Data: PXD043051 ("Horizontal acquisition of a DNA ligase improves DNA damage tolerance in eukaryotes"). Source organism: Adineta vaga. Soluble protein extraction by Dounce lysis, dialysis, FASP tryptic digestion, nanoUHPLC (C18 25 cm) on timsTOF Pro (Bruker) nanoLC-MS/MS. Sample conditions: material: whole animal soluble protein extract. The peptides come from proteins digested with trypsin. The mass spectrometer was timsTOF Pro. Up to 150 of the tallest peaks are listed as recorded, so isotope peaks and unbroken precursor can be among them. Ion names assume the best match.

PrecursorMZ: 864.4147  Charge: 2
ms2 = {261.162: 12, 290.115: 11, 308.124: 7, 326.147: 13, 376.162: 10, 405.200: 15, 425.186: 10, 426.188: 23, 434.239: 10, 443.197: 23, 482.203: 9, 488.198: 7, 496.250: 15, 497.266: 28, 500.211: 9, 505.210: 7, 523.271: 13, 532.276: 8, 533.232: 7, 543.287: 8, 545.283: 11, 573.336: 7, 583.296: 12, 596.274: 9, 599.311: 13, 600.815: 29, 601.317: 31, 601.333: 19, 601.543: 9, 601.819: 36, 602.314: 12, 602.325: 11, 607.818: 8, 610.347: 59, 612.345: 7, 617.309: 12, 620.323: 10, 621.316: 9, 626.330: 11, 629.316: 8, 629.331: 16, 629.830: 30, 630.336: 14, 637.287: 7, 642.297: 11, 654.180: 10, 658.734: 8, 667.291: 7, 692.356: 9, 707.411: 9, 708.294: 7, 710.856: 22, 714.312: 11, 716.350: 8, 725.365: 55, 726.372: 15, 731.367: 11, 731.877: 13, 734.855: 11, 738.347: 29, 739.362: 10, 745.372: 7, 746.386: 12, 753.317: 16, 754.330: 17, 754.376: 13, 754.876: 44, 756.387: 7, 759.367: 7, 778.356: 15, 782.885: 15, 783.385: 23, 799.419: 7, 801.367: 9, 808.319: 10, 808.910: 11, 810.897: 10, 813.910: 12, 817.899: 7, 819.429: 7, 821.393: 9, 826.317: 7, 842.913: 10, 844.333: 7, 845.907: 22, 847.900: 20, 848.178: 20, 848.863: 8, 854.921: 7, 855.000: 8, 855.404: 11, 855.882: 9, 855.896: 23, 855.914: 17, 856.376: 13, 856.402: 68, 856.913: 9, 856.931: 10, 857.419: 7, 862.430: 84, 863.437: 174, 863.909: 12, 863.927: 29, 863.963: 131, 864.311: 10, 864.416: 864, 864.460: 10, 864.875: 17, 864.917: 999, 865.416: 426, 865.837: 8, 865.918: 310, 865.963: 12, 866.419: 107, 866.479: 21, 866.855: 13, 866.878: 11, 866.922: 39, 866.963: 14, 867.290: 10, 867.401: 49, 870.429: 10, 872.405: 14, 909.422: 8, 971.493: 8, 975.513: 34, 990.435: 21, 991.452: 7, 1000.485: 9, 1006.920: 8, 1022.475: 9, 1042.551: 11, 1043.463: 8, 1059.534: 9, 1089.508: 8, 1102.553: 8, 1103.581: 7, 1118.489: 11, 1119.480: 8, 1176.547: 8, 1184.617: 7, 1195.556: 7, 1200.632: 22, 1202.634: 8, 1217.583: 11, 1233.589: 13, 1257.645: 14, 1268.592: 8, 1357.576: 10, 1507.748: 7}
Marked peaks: y4 = 497.266, y5 +L = 610.347, y6 +D = 725.365, y7 +H = 862.430, y8 +I = 975.513, y9 +Q = 1103.581, y10 +P = 1200.632, y10(2+) = 600.815, y11 +G = 1257.645, y11(2+) = 629.331, y12(2+) +Y = 710.856, y13 +S = 1507.748, y13(2+) = 754.376, y14(2+) +G = 782.885, b3 +YGS = 308.124, b7 = 753.317, b10 +IHD = 1118.489, y9-18(2+) = 543.287, y11-18(2+) = 620.323, y13-18(2+) = 745.372, b3-18 = 290.115, parent-18(2+) = 855.404, parent-17(2+) = 855.896, parent(2+) = 864.416, y10(2+) M+1 = 601.317, y10(2+) M+2 = 601.819, y10(2+) M+3 = 602.325, y6 M+1 = 726.372, y14(2+) M+1 = 783.385, parent(2+) M+1 = 864.917, parent(2+) M+2 = 865.416, parent(2+) M+3 = 865.918
Rank 1: YGSYGPQIHDLHNAR [high]
Share of listed intensity explained: 64%
Protein match: TPR repeat containing protein-like protein (B3G4D9)
Location: 165-179
Order not fixed by the main ion series: H12-R15